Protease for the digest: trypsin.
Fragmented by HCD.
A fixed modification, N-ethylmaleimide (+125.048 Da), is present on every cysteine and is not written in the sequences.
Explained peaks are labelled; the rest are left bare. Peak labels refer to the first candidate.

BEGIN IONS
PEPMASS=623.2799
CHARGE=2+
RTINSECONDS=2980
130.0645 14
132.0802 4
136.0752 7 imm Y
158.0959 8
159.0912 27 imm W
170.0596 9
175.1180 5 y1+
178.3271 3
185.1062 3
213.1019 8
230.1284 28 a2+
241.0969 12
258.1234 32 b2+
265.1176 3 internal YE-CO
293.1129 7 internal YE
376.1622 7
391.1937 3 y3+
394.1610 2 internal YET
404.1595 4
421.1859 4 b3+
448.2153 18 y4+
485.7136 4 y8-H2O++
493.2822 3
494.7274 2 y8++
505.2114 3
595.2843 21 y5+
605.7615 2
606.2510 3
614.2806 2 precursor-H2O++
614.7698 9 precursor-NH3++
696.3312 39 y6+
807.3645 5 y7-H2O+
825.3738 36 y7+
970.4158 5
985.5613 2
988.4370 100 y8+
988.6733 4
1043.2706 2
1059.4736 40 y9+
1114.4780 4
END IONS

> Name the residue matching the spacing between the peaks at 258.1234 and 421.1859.
A difference of 163.0625 is observed; it matches tyrosine (Y), residue mass 163.0633.

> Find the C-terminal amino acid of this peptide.
Arginine, symbol R.

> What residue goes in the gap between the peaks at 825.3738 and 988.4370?
Difference 163.0632, in line with tyrosine (Y) (residue mass 163.0633).

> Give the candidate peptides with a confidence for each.
WAYETFGSER
Confidence: near certain

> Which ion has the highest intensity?
The peak at m/z 988.4370 comes from y8+, that is, the last 8 residues (YETFGSER), charge 1+.